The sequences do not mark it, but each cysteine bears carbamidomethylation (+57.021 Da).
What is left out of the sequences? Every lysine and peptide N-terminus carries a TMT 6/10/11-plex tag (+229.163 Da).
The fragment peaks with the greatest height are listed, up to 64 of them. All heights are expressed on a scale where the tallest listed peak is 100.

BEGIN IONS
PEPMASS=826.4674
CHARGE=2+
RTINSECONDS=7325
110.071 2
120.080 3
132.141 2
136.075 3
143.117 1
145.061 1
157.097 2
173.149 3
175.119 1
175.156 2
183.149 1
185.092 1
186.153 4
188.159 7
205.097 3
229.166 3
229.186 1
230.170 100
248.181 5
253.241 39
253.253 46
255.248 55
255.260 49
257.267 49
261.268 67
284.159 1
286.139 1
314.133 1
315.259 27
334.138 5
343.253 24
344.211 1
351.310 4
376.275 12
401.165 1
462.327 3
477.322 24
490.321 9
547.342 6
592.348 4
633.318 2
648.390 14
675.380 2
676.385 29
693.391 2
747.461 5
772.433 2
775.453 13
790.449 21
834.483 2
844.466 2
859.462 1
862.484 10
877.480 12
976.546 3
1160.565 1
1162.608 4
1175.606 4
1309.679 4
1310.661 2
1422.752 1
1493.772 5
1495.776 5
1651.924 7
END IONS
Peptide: IFGEVSPTDTK, near certain, 99%
PTMs: only the fixed ones | Formula: C69[13C]8H124N14[15N]2O23 | Monoisotopic mass: 1650.9234 Da | Mass error: -1.9 ppm | Intensity explained: 49% | Bond coverage: 10 of 10 | Taxon: Mytilus galloprovincialis | Neutral mass: 1650.920 Da
Fragment ions: y1 (376.275); y2 (477.322); y3 (592.348); y4 (693.391); y5 (790.449); y6 (877.480); y7 (976.546); y9 (1162.608); y10 (1309.679); b1 (343.253); b2 (490.321); b3 (547.342); b4 (676.385); b5 (775.453); b6 (862.484); b9 (1175.606); y4-H2O (675.380); y5-H2O (772.433); y6-H2O (859.462); b6-H2O (844.466); a1 (315.259); a2 (462.327); a4 (648.390); a5 (747.461); prec (1651.924); internal VSP (284.159); internal GEV (286.139); internal PTD (314.133); internal FGE (334.138); internal SPTD (401.165); imm. F (120.080); intact tag (230.170)

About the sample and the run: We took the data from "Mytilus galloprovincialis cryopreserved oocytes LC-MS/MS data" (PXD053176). The biological material was derived from Mytilus galloprovincialis. Conditions of this sample: material: oocytes; multiplexed conditions: seawater control, DMSO 1.5 M, ethylene glycol 1.5 M, each cryoprotectant with flash freezing or monitored slow freezing; fraction: 5. The protease here was trypsin. Spectra from LTQ Orbitrap Elite.